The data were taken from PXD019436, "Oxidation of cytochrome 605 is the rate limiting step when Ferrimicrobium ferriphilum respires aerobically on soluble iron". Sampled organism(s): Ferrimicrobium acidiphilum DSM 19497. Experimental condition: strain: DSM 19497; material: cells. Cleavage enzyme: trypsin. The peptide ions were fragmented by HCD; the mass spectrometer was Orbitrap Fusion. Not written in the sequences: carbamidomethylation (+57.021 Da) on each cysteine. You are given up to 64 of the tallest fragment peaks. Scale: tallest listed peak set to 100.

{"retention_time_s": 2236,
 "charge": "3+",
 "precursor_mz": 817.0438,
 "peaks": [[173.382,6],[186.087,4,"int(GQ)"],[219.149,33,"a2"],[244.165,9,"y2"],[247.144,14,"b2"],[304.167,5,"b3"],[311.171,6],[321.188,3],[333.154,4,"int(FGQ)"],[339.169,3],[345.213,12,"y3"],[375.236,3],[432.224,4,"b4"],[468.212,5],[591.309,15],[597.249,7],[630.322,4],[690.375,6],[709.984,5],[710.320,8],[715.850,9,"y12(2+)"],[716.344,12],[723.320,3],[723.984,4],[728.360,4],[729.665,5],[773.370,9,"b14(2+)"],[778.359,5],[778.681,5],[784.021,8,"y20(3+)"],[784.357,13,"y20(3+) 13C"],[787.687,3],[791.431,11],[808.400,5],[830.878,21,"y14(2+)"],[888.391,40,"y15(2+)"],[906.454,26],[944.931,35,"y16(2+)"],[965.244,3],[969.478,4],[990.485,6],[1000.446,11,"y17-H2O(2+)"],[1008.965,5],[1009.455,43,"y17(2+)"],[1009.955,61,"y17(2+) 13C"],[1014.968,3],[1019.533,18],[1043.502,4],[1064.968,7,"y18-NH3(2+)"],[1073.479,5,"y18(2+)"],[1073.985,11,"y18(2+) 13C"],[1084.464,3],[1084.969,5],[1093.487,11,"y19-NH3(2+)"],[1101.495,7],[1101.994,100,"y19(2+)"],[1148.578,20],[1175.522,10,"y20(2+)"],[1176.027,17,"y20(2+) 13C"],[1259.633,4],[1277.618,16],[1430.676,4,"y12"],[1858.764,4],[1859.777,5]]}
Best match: VFGQELDDDGN[+0.9840]VVREWEDTPK
Est. probability: 0.80
Measured neutral mass: 2448.110 Da